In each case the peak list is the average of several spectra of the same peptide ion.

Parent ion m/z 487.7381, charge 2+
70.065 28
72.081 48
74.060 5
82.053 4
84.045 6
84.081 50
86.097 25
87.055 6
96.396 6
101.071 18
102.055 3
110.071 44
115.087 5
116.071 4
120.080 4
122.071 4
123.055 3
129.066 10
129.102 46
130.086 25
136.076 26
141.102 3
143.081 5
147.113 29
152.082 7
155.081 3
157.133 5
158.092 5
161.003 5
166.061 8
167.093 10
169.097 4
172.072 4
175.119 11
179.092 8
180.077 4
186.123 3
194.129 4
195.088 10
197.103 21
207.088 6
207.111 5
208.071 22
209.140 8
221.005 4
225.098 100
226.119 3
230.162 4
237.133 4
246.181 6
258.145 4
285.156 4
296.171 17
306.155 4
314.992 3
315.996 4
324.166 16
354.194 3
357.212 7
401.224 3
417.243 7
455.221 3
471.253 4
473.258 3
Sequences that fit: {"SHVW[+47.9847]GNVK": "almost certain"}
Calculated mass: 973.4617 Da; Intensity explained: 58%; Protein match: 3-oxoacyl-[acyl-carrier-protein] synthase 1 (fabB, P0A953); Protein positions: 46-53; Species: Escherichia coli; Stretches of unproven order: S1-H2, G5-N6
What each peak is: 72.08 [Imm-V], 84.08 [Imm-K-NH3], 87.06 [Imm-N], 110.07 [Imm-H], 129.10 [y1-H2O], 130.09 [y1-NH3], 147.11 [y1], 172.07 [int(GN)], 197.10 [a2], 207.09 [b2-H2O], 209.14 [int(HV-CO)], 225.10 [b2], 237.13 [int(HV)], 246.18 [y2], 296.17 [a3], 306.16 [b3-H2O], 324.17 [b3], 417.24 [y4]

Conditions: The biological source of the sample is Escherichia coli. MS/MS fragmentation: HCD.